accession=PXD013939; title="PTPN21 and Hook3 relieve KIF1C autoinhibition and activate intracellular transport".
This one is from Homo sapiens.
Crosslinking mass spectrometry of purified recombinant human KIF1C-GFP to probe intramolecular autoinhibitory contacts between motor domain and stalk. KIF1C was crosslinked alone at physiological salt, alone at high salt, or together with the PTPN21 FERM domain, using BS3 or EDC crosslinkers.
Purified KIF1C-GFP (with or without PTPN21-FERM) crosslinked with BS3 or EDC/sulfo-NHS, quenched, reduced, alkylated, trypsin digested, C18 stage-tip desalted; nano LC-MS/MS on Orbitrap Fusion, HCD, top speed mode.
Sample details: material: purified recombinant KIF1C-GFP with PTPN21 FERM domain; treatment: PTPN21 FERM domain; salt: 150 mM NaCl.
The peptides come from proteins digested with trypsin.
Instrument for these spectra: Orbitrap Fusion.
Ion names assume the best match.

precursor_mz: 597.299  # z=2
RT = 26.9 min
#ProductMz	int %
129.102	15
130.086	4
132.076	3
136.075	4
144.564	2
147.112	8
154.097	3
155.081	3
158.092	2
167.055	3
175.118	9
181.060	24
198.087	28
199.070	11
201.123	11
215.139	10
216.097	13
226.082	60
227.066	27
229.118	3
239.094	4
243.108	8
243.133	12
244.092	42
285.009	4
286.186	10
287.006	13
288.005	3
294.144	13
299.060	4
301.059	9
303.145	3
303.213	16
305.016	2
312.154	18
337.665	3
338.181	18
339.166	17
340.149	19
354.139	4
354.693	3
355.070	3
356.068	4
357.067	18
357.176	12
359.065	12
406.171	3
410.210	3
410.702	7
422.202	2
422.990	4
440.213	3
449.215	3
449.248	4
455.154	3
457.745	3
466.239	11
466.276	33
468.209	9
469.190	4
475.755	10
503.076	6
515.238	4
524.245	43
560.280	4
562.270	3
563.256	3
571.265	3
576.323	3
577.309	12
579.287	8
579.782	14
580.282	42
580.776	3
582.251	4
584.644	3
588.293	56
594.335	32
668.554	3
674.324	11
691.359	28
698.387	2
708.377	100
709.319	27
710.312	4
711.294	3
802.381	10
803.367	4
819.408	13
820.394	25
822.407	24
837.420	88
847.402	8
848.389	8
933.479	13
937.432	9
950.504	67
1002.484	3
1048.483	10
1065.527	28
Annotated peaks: 147.11 is y(1), 303.21 is y(2), 466.28 is y(3), 594.34 is y(4), 708.38 is y(5), 354.69 is y(5) 2+, 837.42 is y(6), 950.50 is y(7), 475.76 is y(7) 2+, 1065.53 is y(8), 244.09 is b(2), 357.18 is b(3), 524.25 is b(8) 2+, 129.10 is y(1)-H2O, 130.09 is y(1)-NH3, 286.19 is y(2)-NH3, 449.25 is y(3)-NH3, 576.32 is y(4)-H2O, 577.31 is y(4)-NH3, 819.41 is y(6)-H2O, 820.39 is y(6)-NH3, 410.21 is y(6)-H2O 2+, 410.70 is y(6)-NH3 2+, 933.48 is y(7)-NH3, 226.08 is b(2)-H2O, 227.07 is b(2)-NH3, 339.17 is b(3)-H2O, 340.15 is b(3)-NH3, 468.21 is b(4)-H2O, 469.19 is b(4)-NH3, 582.25 is b(5)-H2O, 710.31 is b(6)-H2O, 711.29 is b(6)-NH3, 515.24 is b(8)-H2O 2+, 216.10 is a(2), 588.29 is precursor-H2O 2+, 201.12 is DL-CO internal, 215.14 is LE-CO internal, 229.12 is DL internal, 243.11 is NQ internal, 243.13 is LE internal, 406.17 is NQY internal, 562.27 is NQYR internal, 136.08 is Y immonium
Peptide call: QDLENQYRK (confidence 99%)
Mods: none
Elemental formula: C50H80N16O18
Share of listed intensity explained: 64%
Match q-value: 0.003
Protein match: Kinesin-like protein KIF1C (KIF1C, O43896)
Protein's organism: Homo sapiens
Observed mass: 1192.583 Da
Peptide ends: one end was not made by the enzyme
Order not shown by the fragments: none